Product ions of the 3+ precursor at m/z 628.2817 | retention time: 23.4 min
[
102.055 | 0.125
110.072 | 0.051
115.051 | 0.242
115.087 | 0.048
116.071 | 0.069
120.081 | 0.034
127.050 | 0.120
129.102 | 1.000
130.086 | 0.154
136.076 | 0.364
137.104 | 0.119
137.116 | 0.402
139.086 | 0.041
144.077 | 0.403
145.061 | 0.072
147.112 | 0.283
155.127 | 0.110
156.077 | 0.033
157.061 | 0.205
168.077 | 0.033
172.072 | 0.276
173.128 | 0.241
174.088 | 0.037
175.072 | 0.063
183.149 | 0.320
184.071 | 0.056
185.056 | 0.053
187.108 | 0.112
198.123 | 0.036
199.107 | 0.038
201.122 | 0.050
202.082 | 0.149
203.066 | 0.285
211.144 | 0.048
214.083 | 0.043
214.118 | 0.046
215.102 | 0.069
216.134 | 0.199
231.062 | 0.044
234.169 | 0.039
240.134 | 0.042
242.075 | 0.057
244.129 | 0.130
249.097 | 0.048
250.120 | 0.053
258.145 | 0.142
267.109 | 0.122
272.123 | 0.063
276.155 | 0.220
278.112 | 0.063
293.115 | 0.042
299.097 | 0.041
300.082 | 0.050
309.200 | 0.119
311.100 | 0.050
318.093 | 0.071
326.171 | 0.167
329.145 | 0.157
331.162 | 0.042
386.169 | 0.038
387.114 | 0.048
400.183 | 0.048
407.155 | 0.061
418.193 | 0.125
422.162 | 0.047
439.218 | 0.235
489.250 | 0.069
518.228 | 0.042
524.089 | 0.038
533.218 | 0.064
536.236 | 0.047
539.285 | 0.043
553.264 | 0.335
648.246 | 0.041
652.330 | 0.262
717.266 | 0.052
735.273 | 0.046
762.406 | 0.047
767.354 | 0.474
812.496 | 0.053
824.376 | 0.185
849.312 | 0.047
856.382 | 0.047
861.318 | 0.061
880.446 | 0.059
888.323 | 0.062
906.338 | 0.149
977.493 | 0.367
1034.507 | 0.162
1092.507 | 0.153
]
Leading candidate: GGSDD(+57.02)SSKDPIDVNYEK (possible); alternatively GGSDDSSK(+57.02)DPIDVNYEK (unlikely); alternatively (+57.02)-GGSDDSSKDPIDVNYEK (unlikely); alternatively GGSD(+57.02)DSSKDPIDVNYEK (unlikely)
What each peak is for the first candidate: 147.11 y1, 276.16 y2, 439.22 y3, 553.26 y4, 652.33 y5, 767.35 y6, 880.45 y7, 977.49 y8, 489.25 y8^2+, 115.05 b2, 202.08 b3, 906.34 b9, 129.10 y1-H2O, 130.09 y1-NH3, 258.15 y2-H2O, 536.24 y4-NH3, 184.07 b3-H2O, 299.10 b4-H2O, 174.09 a3, 326.17 int. DPI, 329.15 int. DVN, 331.16 int. SKD, 407.16 int. NYE, 418.19 int. SSKD, 539.29 int. PIDVN, 102.06 E immonium, 136.08 Y immonium

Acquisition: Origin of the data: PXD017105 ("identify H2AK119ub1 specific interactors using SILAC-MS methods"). Organism(s): Homo sapiens. Recorded for this sample: strain: HEK293T; material: nuclear extract pull-down; extract: mononucleosome pull-down, in-gel digest; bait: H2AK119ub1 mononucleosome and unmodified H2A mononucleosome mixed. Enzymatic digestion was performed using trypsin. The spectra come from Q Exactive, and fragmentation was by HCD.